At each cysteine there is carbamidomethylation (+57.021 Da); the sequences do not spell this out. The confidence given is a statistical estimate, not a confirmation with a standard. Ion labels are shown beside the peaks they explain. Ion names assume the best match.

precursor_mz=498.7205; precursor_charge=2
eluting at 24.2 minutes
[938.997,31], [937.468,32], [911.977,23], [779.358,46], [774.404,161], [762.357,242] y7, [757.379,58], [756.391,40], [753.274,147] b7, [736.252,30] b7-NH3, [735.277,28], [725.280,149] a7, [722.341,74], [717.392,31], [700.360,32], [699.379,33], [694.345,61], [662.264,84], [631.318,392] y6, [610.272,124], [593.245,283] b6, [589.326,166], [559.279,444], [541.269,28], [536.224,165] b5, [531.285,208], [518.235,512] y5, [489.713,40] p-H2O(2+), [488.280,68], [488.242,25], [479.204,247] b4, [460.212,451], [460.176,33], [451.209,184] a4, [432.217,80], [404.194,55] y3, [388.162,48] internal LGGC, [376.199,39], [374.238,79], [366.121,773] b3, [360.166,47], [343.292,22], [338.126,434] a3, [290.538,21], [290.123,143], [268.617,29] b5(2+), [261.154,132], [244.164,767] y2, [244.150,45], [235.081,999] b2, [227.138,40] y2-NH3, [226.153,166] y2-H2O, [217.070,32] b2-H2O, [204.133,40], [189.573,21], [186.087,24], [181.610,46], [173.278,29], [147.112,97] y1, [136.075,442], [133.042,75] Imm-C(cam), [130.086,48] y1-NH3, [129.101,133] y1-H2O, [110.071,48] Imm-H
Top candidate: HN[-17.0265]MLGGCPK, 75%; something else, 25%

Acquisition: Species sampled: Mus musculus. Experimental condition: material: neutrophils; treatment: fMLP; bait GST-Rac1-G15A; extract: GST-Rac1-G15A pull-down, high-pH reversed-phase fractions. Digested with trypsin. Acquisition details: instrument Orbitrap Fusion Lumos, fragmentation HCD.